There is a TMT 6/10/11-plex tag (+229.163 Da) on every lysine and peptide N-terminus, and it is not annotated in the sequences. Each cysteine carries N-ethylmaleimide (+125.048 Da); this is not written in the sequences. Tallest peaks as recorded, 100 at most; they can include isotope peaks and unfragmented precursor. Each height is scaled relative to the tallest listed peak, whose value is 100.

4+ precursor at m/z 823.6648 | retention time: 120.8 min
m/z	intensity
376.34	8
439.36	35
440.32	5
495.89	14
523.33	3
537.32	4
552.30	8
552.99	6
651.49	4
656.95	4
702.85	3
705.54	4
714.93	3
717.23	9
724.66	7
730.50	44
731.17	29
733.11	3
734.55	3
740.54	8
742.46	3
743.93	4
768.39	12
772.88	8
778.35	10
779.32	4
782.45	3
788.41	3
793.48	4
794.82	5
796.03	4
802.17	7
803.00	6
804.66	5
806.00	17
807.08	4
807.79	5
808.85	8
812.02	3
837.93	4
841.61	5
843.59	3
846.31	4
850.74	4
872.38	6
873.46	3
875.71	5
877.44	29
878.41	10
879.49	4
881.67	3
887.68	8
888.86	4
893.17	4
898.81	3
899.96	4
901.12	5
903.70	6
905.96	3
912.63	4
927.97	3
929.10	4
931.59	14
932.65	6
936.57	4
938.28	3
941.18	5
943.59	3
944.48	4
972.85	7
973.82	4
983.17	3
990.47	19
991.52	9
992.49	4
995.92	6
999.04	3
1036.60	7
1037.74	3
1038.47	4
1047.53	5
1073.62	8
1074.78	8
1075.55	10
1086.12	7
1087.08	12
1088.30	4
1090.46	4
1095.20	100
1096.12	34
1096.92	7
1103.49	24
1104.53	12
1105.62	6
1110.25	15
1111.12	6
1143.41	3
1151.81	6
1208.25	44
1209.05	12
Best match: SSEMNVLIPTEGGDFNEFPVPEQFK + a sodium ion in place of a proton (+21.982 Da) (site open)
Estimated confidence: 90%
From protein: Adenylyl cyclase-associated protein 1 (Cap1, P40124); Organism: Mus musculus
Peak assignments: y17 2+ 1095.20, y19 2+ or b20 2+ 1208.25, y5 2+ or b6 2+ 439.36, y5 or b6 877.44, b8 1103.49, b7 990.47, y11 2+ 806.00, b18 2+ 1110.25, y14 2+ 931.59, b7 2+ 495.89, b8 M+1 1104.53, b5 778.35, a8 1075.55, b7 M+1 991.52, b13 2+ 772.88, b8 2+ 552.30, y7 1073.62, y15 2+ 995.92, b5 M+1 779.32, y2 523.33

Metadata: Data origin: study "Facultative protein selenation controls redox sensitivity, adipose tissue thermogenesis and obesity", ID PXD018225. The sample was sourced from Mus musculus. Enzymatic digestion was performed using trypsin. Spectra were acquired by CID fragmentation; the instrument was LTQ Orbitrap Velos. MS2 resolution: low (0.5 m/z tolerance).